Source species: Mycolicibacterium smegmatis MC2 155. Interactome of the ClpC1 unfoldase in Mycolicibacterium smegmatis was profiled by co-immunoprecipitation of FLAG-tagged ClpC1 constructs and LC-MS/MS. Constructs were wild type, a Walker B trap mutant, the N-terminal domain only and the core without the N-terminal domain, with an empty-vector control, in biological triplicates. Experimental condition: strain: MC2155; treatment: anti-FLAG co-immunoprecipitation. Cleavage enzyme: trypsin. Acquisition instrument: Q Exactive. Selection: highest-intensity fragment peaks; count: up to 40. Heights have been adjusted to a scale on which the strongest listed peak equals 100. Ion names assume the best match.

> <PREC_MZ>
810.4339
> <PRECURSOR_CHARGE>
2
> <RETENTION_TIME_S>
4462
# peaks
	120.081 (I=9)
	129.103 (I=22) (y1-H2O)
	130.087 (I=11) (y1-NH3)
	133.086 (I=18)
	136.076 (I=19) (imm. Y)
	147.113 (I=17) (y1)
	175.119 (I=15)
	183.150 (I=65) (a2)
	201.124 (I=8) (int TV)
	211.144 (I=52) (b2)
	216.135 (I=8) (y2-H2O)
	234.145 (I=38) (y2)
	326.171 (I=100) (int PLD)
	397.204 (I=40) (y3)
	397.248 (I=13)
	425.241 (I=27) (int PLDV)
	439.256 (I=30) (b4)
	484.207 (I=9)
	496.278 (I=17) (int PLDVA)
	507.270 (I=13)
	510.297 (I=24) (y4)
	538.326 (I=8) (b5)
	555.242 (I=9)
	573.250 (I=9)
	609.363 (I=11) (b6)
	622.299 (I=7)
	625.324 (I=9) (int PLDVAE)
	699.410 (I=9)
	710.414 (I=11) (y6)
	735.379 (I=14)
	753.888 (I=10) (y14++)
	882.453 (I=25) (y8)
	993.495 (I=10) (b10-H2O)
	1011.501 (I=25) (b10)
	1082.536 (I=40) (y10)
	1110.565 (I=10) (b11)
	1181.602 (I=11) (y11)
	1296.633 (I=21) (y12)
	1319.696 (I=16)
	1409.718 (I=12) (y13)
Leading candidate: IPLDVAEGDTVIYSK (very high, 99%)
Elemental formula: C73H118N16O25
Error: +4.8 ppm
Intensity explained: 83%
Bond coverage: 13 of 14
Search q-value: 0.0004
From protein: Co-chaperonin GroES (groES, A0QSS3)
Precursor neutral mass: 1618.853 Da
Order not fixed by the main ion series: G8-D9